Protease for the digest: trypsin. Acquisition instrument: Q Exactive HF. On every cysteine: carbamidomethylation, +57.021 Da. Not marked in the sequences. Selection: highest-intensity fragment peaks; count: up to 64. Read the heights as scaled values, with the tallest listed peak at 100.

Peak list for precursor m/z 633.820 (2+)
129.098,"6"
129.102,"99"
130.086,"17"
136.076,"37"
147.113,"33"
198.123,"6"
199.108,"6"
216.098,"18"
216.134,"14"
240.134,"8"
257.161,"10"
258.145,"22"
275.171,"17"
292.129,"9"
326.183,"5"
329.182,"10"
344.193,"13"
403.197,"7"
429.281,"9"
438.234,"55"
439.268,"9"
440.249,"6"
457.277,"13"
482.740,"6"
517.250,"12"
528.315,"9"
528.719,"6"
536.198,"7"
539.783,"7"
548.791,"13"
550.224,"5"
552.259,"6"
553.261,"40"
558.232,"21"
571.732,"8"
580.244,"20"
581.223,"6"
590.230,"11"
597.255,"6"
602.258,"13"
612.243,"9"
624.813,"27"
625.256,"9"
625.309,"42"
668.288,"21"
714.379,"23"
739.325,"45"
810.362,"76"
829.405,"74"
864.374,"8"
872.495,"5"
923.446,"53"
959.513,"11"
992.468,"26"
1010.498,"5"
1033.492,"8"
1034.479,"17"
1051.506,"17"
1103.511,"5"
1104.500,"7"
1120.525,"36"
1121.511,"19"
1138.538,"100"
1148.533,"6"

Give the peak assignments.
147.113 = y1 +K | 275.171 = y2 +Q | 438.234 = y3 +Y | 553.261 = y4 +D | 668.288 = y5 +N[Deamidated] | 739.325 = y6 +A | 810.362 = y7 +A | 923.446 = y8 +L | 1051.506 = y9 +Q | 1138.538 = y10 +S | 216.134 = b2 +KS | 344.193 = b3 +Q | 457.277 = b4 +L | 528.315 = b5 +A | 714.379 = b7 +AN[Deamidated] | 829.405 = b8 +D | 992.468 = b9 +Y | 1120.525 = b10 +Q | 129.102 = y1-18 | 130.086 = y1-17 | 257.161 = y2-18 | 258.145 = y2-17 | 1033.492 = y9-18 | 1034.479 = y9-17 | 517.250 = y9-18^2 | 1121.511 = y10-17 | 198.123 = b2-18 | 199.108 = b2-17 | 326.183 = b3-18 | 439.268 = b4-18 | 440.249 = b4-17 | 552.259 = b10-17^2 | 429.281 = a4 | 624.813 = p-18^2 | 625.309 = p-17^2 | 216.098 = int SQ | 292.129 = int YQ | 329.182 = int SQL | 136.076 = Y immonium

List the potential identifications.
KSQLAAN[Deamidated]DYQK, near certain, 99%

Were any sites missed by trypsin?
Missed cleavage count: 1; located after K1.

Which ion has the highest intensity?
m/z 1138.538 is identified as y10, representing the last 10 residues (SQLAANDYQK), charge 1+.

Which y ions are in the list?
y1, y2, y3, y4, y5, y6, y7, y8, y9 and y10.